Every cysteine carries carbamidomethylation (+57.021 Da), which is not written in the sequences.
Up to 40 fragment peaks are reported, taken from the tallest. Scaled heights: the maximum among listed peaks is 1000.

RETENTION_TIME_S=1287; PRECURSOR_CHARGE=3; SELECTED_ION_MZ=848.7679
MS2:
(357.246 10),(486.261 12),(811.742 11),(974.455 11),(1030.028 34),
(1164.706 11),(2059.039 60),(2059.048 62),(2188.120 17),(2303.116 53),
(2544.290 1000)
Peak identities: y3 (357.246), y10 (1164.706), y18 (2059.039), y18(2+) (1030.028), y19 (2188.120), y20 (2303.116), b4 (486.261), p (2544.290)
Candidate: IKDEPEDDGYFAPPKEDIKPLK (0.60)
Measured neutral mass: 2543.282 Da

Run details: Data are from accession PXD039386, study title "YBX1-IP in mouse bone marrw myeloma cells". Species sampled: Mus musculus. The sample: material: bone marrow myeloma cells; treatment: immunoprecipitation with anti-YBX1 antibody; extract: YBX1 immunoprecipitate, in-gel trypsin digest. Digested with trypsin. Note that the data were acquired on Q Exactive HF with CID fragmentation.